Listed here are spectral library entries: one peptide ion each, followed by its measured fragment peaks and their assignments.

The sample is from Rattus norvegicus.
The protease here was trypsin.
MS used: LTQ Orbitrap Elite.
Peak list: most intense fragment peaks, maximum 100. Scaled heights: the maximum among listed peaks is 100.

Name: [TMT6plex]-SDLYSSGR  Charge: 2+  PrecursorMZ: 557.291
110.072 2
112.088 2 Imm-R-NH3
116.072 2
136.077 7 Imm-Y
158.092 8 y1-NH3
172.109 1
173.151 1
175.119 11 y1
176.161 1
186.154 1
188.160 2
215.114 5 y2-NH3
230.170 23 intact tag
232.141 1 y2
248.182 2
260.206 1
262.152 1
289.207 2 a1
302.146 3 y3-NH3
313.208 1
317.202 3 b1
319.173 2 y3
344.212 2
358.229 1
365.239 1
376.276 3
377.206 1
384.246 2
389.179 3 y4-NH3
393.233 1
406.205 2 y4
415.798 3
429.090 1
432.229 16 b2
444.263 12
444.312 100
444.593 6
445.627 6
445.789 10
445.814 11
472.271 2
473.297 1
473.330 2
493.308 1
517.319 2 a3
524.293 3
524.331 3
524.668 1
525.809 1
525.840 8
530.337 2
530.672 3
536.282 1
542.286 2
545.313 13 b3
548.286 4 precursor-H2O++
548.327 1
552.242 1 y5-NH3
569.269 2 y5
570.382 2
593.316 1
643.397 1
667.435 2
680.342 1
680.382 1 a4
682.352 13 y6
708.378 7 b4
716.441 1
757.403 1
767.414 2 a5
777.401 3 b5-H2O
795.410 4 b5
797.380 3 y7
854.447 2 a6
864.427 1 b6-H2O
882.441 2 b6
884.410 3
892.454 1
939.464 2 b7
940.442 2
941.435 2
955.448 7
955.528 2
956.448 13
956.532 2
958.455 11
958.539 1
Certainty: high